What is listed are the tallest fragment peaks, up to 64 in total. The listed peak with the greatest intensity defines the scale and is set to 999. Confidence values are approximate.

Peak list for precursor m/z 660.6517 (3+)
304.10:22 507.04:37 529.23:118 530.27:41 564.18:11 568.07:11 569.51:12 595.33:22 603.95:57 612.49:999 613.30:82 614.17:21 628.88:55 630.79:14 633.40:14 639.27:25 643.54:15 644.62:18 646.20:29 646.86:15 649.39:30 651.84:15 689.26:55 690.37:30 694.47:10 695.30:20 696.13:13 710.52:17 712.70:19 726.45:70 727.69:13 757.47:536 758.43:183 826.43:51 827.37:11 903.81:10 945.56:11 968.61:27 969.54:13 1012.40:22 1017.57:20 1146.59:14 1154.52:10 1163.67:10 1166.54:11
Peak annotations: [(689.26, "y5"), (1012.40, "y7"), (507.04, "y7^2"), (612.49, "y9^2"), (757.47, "b5"), (968.61, "b7"), (646.20, "b9^2"), (529.23, "y4 or b3"), (690.37, "y5 iso1"), (758.43, "b5 iso1"), (969.54, "b7 iso1")]
Candidate: [TMT6plex]-DALLDPNWHC[Carbamidomethyl]PPC[Carbamidomethyl]R
Conf.: high
Next best: n/a
Modifications: a TMT 6/10/11-plex tag on the N-terminus, carbamidomethylation on C10 and carbamidomethylation on C13 | Monoisotopic mass: 1978.9345 Da | Precursor mass error: -0.6 ppm | Share of listed intensity explained: 72% | Backbone bonds with an ion: 3 of 13 | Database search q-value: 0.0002 | Order taken from the database: D1-D5, P6-N7, W8-H9, C10-R14

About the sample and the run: The biological source of the sample is Homo sapiens. Conditions of this sample: fraction: 2. Protease: trypsin. MS/MS on Orbitrap Fusion Lumos, fragmentation by CID. Fragment tolerance: 0.5 m/z.